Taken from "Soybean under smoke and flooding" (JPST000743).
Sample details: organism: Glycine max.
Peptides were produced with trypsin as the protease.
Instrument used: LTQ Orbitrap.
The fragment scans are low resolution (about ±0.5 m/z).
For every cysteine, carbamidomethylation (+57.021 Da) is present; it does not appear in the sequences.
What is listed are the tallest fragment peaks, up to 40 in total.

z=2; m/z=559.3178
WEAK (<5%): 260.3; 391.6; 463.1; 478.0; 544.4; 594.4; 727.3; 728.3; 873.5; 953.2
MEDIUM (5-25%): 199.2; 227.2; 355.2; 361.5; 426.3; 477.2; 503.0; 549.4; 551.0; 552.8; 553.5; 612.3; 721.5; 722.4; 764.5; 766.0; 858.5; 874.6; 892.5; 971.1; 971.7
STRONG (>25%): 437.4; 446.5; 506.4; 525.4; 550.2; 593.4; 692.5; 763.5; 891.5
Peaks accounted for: {"260.3": "y2+", "506.4": "y4+", "593.4": "y5+", "692.5": "y6+", "763.5": "y7+", "891.5": "y8+", "446.5": "y8++", "503.0": "y9++", "227.2": "b2+", "355.2": "b3+", "426.3": "b4+", "525.4": "b5+", "612.3": "b6+", "727.3": "b7+", "858.5": "b8+", "971.7": "b9+", "873.5": "y8-H2O+", "437.4": "y8-H2O++", "199.2": "a2+", "550.2": "precursor-H2O++", "764.5": "y7+ M+1", "892.5": "y8+ M+1"}
Matches: {"ILQAVSDMLK": "firm, 99%"}
Modified residues: none
Calculated monoisotopic mass: 1116.6213 Da
Bonds covered: 9 of 9
Stretches of unproven order: none